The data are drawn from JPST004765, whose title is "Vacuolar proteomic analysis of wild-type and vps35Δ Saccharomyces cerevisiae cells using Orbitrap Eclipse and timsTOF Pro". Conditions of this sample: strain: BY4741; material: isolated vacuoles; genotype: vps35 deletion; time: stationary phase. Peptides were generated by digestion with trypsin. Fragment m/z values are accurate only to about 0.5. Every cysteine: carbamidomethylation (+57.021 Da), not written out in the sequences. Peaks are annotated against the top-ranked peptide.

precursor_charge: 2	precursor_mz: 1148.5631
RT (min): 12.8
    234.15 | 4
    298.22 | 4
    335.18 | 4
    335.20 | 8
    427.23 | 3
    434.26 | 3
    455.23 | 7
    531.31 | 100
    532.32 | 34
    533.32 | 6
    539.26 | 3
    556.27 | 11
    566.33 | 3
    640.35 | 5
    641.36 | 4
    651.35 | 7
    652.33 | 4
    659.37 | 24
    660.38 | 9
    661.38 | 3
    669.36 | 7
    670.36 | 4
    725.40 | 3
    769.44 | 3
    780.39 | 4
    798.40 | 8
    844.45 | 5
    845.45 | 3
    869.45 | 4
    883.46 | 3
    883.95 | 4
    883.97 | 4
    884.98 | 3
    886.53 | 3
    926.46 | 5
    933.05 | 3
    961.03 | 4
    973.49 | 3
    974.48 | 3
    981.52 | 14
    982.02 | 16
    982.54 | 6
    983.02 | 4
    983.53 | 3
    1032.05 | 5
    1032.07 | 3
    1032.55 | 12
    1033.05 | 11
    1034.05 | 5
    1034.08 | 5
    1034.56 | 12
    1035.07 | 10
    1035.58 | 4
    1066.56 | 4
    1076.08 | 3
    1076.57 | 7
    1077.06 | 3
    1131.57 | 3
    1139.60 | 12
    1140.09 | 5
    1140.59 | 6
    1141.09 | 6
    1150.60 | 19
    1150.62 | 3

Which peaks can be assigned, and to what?
y2+ (234.15), y3+ (335.20), y4+ (434.26), y5+ (531.31), y6+ (659.37), y8+ (844.45), y9+ (973.49), b4+ (455.23), b5+ (556.27), b6+ (669.36), b7+ (798.40), b8+ (926.46), b17++ (981.52), y7-H2O+ (769.44), b5-NH3+ (539.26), b6-H2O+ (651.35), b7-H2O+ (780.39), a4+ (427.23), p-H2O++ (1139.60), y5+ iso1 (532.32), y6+ iso1 (660.38), y8+ iso1 (845.45)

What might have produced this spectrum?
NDPQTIEQLRQEGQQPVTSQ, 99%